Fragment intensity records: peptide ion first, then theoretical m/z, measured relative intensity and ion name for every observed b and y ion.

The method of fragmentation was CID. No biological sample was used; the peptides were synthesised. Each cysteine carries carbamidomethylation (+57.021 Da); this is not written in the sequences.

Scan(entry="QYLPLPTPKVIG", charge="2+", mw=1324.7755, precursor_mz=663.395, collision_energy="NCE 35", m_z=[292.129,356.224,405.213,461.292,502.266,513.340,517.834,569.337,599.366,614.387,615.350,625.879,711.440,712.403,813.451,824.524,921.577,1034.661,1038.598,1137.667], rel_int=[150,10,509,90,30,140,80,250,50,30,210,190,609,220,80,30,999,130,20,70], assignment=["b2","y7^2","b3","y9^2","b4","y5","y10^2","b10^2","y11^2","y6","b5","b11^2","y7","b6","b7","y8","y9","y10","b9","b10"])

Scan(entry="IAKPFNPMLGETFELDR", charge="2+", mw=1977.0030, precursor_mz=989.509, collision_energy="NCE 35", m_z=[313.223,403.230,410.276,532.273,557.345,654.319,671.388,679.341,711.340,768.440,780.389,833.401,897.448,899.481,909.431,932.967,966.453,1012.565,1069.586,1079.537,1198.629,1210.577,1299.677,1307.630,1421.673,1446.745,1568.741,1575.788,1665.794,1688.872,1803.899], rel_int=[10,30,10,20,30,80,150,40,30,10,110,380,849,40,50,60,380,70,20,140,50,70,10,999,210,20,60,40,979,10,100], assignment=["b3","y3","b4","y4","b5","y11^2","b6","y5","y12^2","b7","y6","y14^2","y15^2","b8","y7","y16^2","y8","b9","b10","y9","b11","y10","b12","y11","y12","b13","y13","b14","y14","b15","b16"])

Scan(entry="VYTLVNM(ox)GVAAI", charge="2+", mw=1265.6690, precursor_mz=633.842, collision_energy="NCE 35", m_z=[203.139,274.176,364.187,373.245,430.266,477.271,576.339,577.301,690.382,691.344,790.413,837.417,894.439,903.497,993.507,1004.544,1064.544,1135.582], rel_int=[78,98,59,20,39,118,843,490,78,999,137,59,39,59,294,78,353,274], assignment=["y2","y3","b3","y4","y5","b4","b5","y6","b6","y7","y8","b7","b8","y9","b9","y10","b10","b11"])

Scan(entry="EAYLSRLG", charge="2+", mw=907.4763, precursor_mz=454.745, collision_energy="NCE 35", m_z=[189.123,201.087,345.224,354.706,364.150,417.229,432.257,477.234,545.341,708.404,720.367], rel_int=[60,40,270,190,50,70,999,30,230,110,30], assignment=["y2","b2","y3","y6^2","b3","b7^2","y4","b4","y5","y6","b6"])

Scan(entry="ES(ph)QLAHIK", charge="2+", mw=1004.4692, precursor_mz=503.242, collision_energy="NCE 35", m_z=[147.113,260.197,297.048,355.221,373.647,397.256,425.107,430.189,438.721,468.293,538.191,581.377,609.228,709.436,746.287,859.371,876.434], rel_int=[240,749,80,500,150,939,110,350,719,999,150,529,180,250,300,270,130], assignment=["y1","y2","b2","y6^2","b6^2","y3","b3","b7^2","y7^2","y4","b4","y5","b5","y6","b6","b7","y7"])

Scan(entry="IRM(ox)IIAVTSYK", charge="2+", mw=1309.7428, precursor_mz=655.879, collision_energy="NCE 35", m_z=[310.176,397.208,498.256,530.312,597.324,643.396,668.361,714.433,781.445,813.502,914.549,1001.581,1164.645], rel_int=[666,666,999,333,666,666,333,333,333,999,666,999,999], assignment=["y2","y3","y4","b4","y5","b5","y6","b6","y7","b7","b8","b9","b10"])

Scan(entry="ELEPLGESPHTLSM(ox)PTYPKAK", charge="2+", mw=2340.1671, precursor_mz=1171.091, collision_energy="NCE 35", m_z=[443.298,606.361,695.846,743.890,768.377,787.406,804.461,855.409,868.414,880.438,936.980,949.946,951.497,952.462,985.506,1038.529,1050.027,1089.521,1098.038,1106.570,1151.613,1190.569,1252.661,1303.653,1389.719,1390.685,1486.772,1537.720,1573.804,1702.847,1759.868,1898.884,1970.005], rel_int=[266,33,33,33,67,67,466,166,33,67,67,67,100,33,999,266,100,166,300,599,133,100,133,200,100,67,500,233,266,67,133,366,33], assignment=["y4","y5","b13^2","y13^2","b7","y14^2","y7","b8","b16^2","y16^2","y17^2","b17^2","y8","b9","y18^2","y9","y19^2","b10","b20^2","y20^2","y10","b11","y11","b12","y12","b13","y13","b14","y14","y15","y16","b17","y18"])